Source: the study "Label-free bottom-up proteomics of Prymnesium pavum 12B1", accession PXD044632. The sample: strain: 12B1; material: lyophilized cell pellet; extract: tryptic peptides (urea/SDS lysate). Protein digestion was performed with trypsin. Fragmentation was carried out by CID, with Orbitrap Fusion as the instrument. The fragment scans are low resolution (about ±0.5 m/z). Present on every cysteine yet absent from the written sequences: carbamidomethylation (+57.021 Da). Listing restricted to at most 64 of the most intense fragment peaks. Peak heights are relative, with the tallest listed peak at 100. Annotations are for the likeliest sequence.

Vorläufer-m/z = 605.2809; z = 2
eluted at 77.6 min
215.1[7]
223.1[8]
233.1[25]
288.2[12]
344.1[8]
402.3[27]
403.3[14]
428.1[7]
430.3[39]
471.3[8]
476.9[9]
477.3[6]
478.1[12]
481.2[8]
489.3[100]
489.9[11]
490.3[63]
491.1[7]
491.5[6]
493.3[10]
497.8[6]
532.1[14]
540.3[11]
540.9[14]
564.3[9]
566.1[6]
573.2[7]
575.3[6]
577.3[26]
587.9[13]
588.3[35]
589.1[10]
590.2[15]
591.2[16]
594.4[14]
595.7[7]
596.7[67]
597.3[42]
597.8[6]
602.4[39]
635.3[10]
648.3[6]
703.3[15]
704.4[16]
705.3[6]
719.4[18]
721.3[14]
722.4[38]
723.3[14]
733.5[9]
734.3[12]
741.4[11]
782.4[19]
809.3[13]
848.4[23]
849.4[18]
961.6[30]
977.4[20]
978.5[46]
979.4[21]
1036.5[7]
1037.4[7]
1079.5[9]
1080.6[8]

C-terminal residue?
That is arginine (R).

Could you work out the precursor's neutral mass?
Mass (neutral) 1208.547 Da, computed as (m/z − 1.00728) × 2.

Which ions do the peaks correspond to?
288.2: y2 +LR, 402.3: y3 +N, 489.3: y4 +S, 602.4: y5 +L, 733.5: y6 +M, 848.4: y7 +D, 977.4: y8 +E, 233.1: b2 +MT, 477.3: b4 +ED, 721.3: b6 +ML, 471.3: y4-18, 215.1: b2-18, 344.1: b3-18, 590.2: b5-18, 703.3: b6-18, 596.7: precursor-18^2+, 597.3: precursor-17^2+

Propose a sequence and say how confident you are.
MTEDMLSNLR
Confidence: secure
Lower-ranked matches: none

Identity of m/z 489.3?
Identity of m/z 489.3: y4 - the last 4 residues (SNLR), charge 1+.

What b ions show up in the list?
b2, b4 and b6.

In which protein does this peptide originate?
L-threonine 3-dehydrogenase, mitochondrial (AB1Y20_014055, A0AB34IFW9), residues 314 to 323.